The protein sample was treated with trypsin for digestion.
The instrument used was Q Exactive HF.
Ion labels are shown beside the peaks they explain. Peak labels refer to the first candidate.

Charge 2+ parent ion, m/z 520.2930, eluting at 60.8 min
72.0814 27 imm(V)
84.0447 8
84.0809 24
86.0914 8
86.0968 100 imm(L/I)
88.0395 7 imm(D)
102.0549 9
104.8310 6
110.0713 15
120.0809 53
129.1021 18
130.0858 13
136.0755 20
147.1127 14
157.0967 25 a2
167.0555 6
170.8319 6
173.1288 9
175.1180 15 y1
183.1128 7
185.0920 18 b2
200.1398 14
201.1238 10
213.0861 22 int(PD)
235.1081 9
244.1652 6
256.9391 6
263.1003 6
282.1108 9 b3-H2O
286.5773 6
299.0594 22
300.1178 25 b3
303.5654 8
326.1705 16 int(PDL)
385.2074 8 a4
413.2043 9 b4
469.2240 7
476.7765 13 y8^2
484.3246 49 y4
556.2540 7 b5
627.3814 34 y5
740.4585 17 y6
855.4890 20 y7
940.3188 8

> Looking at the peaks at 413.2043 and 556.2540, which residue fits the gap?
The residue mass of glutamate (E) with methylation is 143.0582, which matches the gap of 143.0497.

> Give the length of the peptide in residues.
9 residues long.

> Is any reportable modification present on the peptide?
Yes, specifically methylation on E5.

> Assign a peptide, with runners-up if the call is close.
1. SPDLE[Methyl]PVLR [probable, 90%]